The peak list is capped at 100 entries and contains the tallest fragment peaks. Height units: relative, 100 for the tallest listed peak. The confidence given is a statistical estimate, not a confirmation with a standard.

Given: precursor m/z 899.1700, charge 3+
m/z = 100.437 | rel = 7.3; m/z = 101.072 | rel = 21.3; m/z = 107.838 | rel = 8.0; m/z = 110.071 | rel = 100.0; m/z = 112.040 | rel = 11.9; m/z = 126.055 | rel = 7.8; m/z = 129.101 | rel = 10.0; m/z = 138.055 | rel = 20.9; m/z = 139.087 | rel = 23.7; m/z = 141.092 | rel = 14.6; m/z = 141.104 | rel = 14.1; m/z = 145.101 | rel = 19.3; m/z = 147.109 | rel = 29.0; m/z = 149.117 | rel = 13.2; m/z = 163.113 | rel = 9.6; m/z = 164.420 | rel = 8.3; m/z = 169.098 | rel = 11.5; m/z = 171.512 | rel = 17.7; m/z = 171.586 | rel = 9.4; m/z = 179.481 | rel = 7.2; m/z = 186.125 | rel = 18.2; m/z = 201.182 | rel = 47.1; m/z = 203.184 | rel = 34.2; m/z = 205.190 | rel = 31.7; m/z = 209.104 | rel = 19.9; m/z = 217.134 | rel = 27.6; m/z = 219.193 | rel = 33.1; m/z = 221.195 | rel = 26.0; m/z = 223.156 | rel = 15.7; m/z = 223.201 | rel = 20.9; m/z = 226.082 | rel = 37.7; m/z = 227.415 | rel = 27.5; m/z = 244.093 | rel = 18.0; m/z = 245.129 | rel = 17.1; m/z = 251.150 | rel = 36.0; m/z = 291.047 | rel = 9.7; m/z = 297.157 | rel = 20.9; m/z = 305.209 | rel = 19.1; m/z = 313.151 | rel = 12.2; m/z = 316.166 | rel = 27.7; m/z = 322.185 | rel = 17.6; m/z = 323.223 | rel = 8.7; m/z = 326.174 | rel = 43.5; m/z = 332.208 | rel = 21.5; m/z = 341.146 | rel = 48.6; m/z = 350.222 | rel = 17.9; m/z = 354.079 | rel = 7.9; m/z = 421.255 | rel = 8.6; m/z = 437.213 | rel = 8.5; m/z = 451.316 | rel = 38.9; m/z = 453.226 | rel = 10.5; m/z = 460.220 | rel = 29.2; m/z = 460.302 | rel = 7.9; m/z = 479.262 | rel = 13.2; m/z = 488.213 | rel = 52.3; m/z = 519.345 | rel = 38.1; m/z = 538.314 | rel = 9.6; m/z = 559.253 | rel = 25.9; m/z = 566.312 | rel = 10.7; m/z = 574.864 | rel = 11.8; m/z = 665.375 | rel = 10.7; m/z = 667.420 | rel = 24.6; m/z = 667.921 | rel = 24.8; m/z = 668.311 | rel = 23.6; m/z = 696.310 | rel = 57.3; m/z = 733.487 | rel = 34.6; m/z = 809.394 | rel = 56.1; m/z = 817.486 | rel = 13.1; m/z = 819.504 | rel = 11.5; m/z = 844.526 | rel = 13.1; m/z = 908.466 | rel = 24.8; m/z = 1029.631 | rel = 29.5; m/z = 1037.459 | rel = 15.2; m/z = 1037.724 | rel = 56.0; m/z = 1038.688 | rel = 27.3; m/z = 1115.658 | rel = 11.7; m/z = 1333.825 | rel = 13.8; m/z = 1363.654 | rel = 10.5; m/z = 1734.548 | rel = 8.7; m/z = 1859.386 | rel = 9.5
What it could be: {"(ac)-SNPFAHLVEPLDPAQPGK(itraq8)K(itraq8)": "99%"}
PTMs: acetylation on the N-terminus, an iTRAQ 8-plex tag on K18 and an iTRAQ 8-plex tag on K19
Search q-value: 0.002
Measured neutral mass: 2694.488 Da
Order not fixed by the main ion series: S1-N2, E9-D12, P13-Q15, P16-K18
What each peak is: 451.316: y1, 519.345: y4²⁺, 1333.825: y7, 667.420: y7²⁺, 244.093: b2, 341.146: b3, 488.213: b4, 559.253: b5, 696.310: b6, 809.394: b7, 908.466: b8, 574.864: y5-NH3²⁺, 226.082: b2-H2O, 313.151: a3, 460.220: a4, 668.311: a6, 297.157: int. PAQ, 316.166: int. PFA, 322.185: int. AHL, 326.174: int. VEP, 421.255: int. AHLV, 453.226: int. PFAH, 479.262: int. HLVE, 566.312: int. PFAHL, 665.375: int. PFAHLV, 101.072: immonium Q, 110.071: immonium H, 667.921: y7²⁺ M+1

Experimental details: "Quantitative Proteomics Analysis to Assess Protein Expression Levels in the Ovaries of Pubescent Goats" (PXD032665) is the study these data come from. Biological source: Capra hircus. Sample conditions: strain: Anhui white goat; material: ovary; itraq mix: prepubertal and pubertal ovaries. Digested with trypsin. The data come from Q Exactive HF.